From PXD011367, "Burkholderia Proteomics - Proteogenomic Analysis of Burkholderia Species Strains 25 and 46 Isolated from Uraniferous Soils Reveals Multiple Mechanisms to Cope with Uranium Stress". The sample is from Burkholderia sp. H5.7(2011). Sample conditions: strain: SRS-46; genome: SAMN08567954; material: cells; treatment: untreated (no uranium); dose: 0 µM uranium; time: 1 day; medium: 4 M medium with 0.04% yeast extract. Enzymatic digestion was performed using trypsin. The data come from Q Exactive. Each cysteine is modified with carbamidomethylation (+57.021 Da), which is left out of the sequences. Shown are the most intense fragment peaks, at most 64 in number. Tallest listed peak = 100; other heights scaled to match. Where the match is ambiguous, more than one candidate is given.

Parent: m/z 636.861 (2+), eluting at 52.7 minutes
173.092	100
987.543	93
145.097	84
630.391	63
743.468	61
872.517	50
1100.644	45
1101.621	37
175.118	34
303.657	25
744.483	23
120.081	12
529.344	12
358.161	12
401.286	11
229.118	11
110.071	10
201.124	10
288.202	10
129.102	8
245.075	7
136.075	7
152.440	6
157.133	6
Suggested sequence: TALDELTQILR (0.99)
Calculated monoisotopic mass: 1271.7085 Da
Explained intensity: 75%
Cleavages seen: 9 of 10
Order taken from the database: T1-A2
Identified fragments:
173.092	100 "b2"
987.543	93 "y8"
145.097	84 "a2"
630.391	63 "y5"
743.468	61 "y6"
872.517	50 "y7"
1100.644	45 "n/a"
1101.621	37 "n/a"
175.118	34 "y1"
303.657	25 "n/a"
744.483	23 "n/a"
120.081	12 "n/a"
529.344	12 "y4"
358.161	12 "internal-LDE"
401.286	11 "y3"
229.118	11 "internal-LD"
110.071	10 "n/a"
201.124	10 "internal-LD-28"
288.202	10 "y2"
129.102	8 "n/a"
245.075	7 "internal-DE"
136.075	7 "n/a"
152.440	6 "n/a"
157.133	6 "n/a"